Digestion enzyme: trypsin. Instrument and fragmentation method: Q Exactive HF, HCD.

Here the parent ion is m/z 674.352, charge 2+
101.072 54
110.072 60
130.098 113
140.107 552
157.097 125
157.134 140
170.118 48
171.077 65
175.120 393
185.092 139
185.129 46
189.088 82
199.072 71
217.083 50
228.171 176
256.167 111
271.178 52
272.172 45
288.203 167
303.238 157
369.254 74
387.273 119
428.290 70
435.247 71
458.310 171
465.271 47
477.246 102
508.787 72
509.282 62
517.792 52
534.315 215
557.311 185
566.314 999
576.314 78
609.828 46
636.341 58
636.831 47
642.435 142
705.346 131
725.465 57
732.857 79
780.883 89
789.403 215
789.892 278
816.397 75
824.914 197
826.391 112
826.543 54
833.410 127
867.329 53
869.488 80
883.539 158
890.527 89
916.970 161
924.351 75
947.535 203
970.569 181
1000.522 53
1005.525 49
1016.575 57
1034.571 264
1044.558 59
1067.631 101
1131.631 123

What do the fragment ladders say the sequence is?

In neutral form, the 2+ precursor at m/z 674.352 has a mass of 1346.689 Da.

From the C-terminus, the y series, with water plus one proton (19.018) as its origin:
y1 175.120: +156.102 = R
y2 288.203: +113.083 = L/I
y3 387.273: +99.070 = V
y4 458.310: +71.037 = A
y? 642.435: +184.125 = a mass that would fit A + L/I
y? 890.527: +248.092 = a mass that would fit M(+15.99) + T
y? 947.535: +57.008 = G
y? 1034.571: +87.036 = S
y? 1131.631: +97.060 = P
From: last y ion; to: whole peptide (MH+); difference: 216.07 = a mass that would fit D + T, or E + S

What the steps support is [216.07 Da]PSG[248.092 Da][184.125 Da]AVLR; they leave the rest open. L stands for leucine or isoleucine, which have the same mass.

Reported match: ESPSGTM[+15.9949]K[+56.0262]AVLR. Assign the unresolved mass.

The gap of 216.07 is ES, calculated 216.075.
The gap of 248.092 is TM[+15.9949], calculated 248.083.
The gap of 184.125 is K[+56.0262], calculated 184.121.
Peptide mass: 1346.686 Da (calculated).

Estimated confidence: 0.90
Peak labels:
157.097 → SP-CO internal
175.120 → y1
185.092 → SP internal
189.088 → a2
199.072 → b2-H2O
217.083 → b2
228.171 → K[+56.0262]A-CO internal
256.167 → K[+56.0262]A internal
271.178 → y2-NH3
288.203 → y2
387.273 → y3
458.310 → y4
465.271 → y8-H2O 2+
508.787 → y9-H2O 2+
509.282 → y9-NH3 2+
517.792 → y9 2+
534.315 → y10-CH4SO 2+
557.311 → y10-H2O 2+
566.314 → y10 2+
609.828 → y11 2+
642.435 → y5
725.465 → y6-CH4SO
883.539 → y8-CH4SO
890.527 → y7
947.535 → y8
970.569 → y9-CH4SO
1016.575 → y9-H2O
1034.571 → y9
1067.631 → y10-CH4SO
1131.631 → y10